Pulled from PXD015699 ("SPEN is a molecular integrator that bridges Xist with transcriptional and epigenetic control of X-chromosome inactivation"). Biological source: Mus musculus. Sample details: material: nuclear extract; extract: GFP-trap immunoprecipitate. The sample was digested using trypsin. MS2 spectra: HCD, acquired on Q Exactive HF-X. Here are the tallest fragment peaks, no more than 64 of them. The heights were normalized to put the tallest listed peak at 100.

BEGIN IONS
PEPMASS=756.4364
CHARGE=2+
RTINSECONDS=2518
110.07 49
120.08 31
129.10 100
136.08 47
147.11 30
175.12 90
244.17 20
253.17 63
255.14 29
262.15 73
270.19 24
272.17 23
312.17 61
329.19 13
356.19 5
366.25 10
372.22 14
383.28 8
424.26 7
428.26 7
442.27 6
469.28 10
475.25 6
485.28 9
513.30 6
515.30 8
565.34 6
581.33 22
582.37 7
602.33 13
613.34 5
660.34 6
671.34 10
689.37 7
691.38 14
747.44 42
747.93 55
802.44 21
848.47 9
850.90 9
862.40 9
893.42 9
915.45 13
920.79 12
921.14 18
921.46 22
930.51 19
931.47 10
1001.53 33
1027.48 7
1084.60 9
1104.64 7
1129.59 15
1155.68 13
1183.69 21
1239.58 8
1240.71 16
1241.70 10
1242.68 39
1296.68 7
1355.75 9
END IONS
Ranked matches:
#1 LRLQAQSLSSVGPR [almost certain]
Matched intensity: 52% | Bond coverage: 11 of 13 | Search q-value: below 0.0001 | Protein: U4/U6.U5 tri-snRNP-associated protein 1 (Sart1, Q9Z315) | Location: 372-385 | Protein's organism: Mus musculus
Peak annotations:
y1: 175.12
b2-17: 253.17
y2-17: 255.14
b2: 270.19
y2: 272.17
y3-17: 312.17
y3: 329.19
b3-17: 366.25
b3: 383.28
y4: 428.26
y5: 515.30
b5-17: 565.34
b5: 582.37
y6: 602.33
y12-17^2+: 613.34
y13-17^2+: 691.38
precursor-18^2+: 747.44
precursor-17^2+: 747.93
y8: 802.44
y9: 930.51
y10: 1001.53
b10: 1084.60
y11: 1129.59
a11: 1155.68
b11: 1183.69
b12: 1240.71
y12: 1242.68